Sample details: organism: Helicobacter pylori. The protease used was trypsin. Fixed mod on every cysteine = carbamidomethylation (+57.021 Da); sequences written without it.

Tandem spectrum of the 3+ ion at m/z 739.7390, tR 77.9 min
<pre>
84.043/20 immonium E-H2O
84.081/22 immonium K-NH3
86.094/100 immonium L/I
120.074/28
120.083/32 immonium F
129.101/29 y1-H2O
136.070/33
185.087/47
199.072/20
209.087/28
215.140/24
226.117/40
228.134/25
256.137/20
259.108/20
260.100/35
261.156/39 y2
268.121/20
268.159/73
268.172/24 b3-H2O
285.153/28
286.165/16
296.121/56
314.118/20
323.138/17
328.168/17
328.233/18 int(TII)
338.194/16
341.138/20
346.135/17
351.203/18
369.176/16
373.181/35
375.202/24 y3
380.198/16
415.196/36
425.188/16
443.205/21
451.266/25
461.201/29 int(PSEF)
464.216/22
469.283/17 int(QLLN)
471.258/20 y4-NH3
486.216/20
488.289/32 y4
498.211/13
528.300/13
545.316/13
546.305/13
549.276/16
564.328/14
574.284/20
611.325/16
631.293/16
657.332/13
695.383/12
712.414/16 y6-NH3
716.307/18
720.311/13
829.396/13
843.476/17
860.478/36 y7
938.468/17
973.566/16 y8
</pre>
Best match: ATIITPSEFLGNLMQLLNNK
P(correct): 90%
PTMs: none
Formula: C99H165N25O30S
Calculated monoisotopic mass: 2216.1875 Da
Error: +3.5 ppm
Share of listed intensity explained: 31%
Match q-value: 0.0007
Protein match: Elongation factor 4 (lepA, O25122)
Residues: 412-431
Organism: Helicobacter pylori
Neutral mass: 2216.195 Da